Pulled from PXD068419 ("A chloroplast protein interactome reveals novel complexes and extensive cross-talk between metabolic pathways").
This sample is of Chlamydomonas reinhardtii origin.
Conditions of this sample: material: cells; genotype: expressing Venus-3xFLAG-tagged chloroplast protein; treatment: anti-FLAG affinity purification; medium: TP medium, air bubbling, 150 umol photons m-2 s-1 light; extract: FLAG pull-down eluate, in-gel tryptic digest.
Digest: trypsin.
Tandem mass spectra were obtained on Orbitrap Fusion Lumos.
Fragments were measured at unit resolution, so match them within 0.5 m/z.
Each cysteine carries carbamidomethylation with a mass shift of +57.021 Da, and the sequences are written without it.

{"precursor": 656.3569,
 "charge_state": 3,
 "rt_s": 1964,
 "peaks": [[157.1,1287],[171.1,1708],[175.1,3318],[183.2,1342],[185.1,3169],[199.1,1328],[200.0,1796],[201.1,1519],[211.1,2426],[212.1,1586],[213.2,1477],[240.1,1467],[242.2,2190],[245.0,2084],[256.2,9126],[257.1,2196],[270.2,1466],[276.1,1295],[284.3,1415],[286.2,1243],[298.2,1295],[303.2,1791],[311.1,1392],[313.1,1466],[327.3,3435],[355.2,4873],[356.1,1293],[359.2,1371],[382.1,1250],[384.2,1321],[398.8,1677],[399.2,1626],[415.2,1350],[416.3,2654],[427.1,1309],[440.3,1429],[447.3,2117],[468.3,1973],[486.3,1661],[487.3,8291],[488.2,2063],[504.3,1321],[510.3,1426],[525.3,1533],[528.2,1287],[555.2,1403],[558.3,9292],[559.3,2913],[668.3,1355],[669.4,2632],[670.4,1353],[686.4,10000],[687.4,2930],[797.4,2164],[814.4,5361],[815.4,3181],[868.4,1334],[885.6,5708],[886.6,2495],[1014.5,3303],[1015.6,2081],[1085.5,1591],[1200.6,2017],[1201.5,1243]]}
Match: AALVLGLEDAEAQQAALQR
Confidence: 0.99
Alternatives: none in contention
Molecular formula: C84H143N25O29
Monoisotopic mass: 1966.0484 Da
Matched intensity: 66%
Bond coverage: 15 of 18
Protein match: Uncharacterized protein (CHLRE_12g497350v5, A0A2K3D3G3)
Precursor neutral mass: 1966.049 Da
Order not fixed by the main ion series: A1-L3, L7-E8
Assigned peaks: y6 = 686.4, y5 = 558.3, b3 = 256.2, y4 = 487.3, y8 = 885.6, y7 = 814.4, b4 = 355.2, a4 = 327.3, y1 = 175.1, y9 = 1014.5, y7 13C = 815.4, y6 13C = 687.4, y5 13C = 559.3, y3 = 416.3, y6-17 = 669.4, y8 13C = 886.6, y7-17 = 797.4, y9 13C = 1015.6, y4 13C = 488.2, y11 = 1200.6, b5 = 468.3, y2 = 303.2, y3-17 = 399.2, y10 = 1085.5, b6 = 525.3, a5 = 440.3, y6-17 13C = 670.4, y8-17 = 868.4, b4 13C = 356.1, y11 13C = 1201.5